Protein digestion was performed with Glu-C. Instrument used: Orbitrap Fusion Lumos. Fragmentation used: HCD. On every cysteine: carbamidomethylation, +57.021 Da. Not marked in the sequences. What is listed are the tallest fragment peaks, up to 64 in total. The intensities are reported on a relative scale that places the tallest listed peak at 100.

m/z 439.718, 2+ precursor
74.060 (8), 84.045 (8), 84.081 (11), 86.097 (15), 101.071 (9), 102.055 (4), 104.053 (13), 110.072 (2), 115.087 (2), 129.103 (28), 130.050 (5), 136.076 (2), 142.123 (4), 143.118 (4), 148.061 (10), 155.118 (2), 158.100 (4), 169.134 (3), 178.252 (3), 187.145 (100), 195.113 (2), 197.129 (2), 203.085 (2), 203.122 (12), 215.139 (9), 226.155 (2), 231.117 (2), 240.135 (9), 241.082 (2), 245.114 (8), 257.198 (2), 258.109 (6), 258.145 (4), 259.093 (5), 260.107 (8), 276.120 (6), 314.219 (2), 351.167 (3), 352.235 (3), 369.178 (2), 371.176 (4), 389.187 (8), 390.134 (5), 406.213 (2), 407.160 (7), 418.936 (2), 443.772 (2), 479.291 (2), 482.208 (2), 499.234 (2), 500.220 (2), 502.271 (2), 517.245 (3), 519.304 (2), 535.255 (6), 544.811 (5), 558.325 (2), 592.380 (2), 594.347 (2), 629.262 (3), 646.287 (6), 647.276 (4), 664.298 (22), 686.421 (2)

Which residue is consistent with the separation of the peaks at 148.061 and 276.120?
A difference of 128.059 is observed; it matches glutamine (Q), residue mass 128.059.

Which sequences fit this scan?
  TIEKMQE (high, 99%)

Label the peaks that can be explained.
a1 (74.060) | immonium E-H2O (84.045) | immonium K-NH3 (84.081) | immonium L/I (86.097) | immonium Q (101.071) | immonium E (102.055) | immonium M (104.053) | y1-H2O (130.050) | y1 (148.061) | a2 (187.145) | b2-H2O (197.129) | b2 (215.139) | int EK-H2O (240.135) | y2-H2O (258.109) | int EK (258.145) | y2-NH3 (259.093) | int MQ (260.107) | y2 (276.120) | int EKM-H2O (371.176) | int EKM (389.187) | y3-NH3 (390.134) | y3 (407.160) | int IEKM (502.271) | y4-H2O (517.245) | y4 (535.255) | y5-H2O (646.287) | y5-NH3 (647.276) | y5 (664.298)

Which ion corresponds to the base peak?
You are looking at a2 at m/z 187.145, which corresponds to the first 2 residues (TI), charge 1+, minus CO.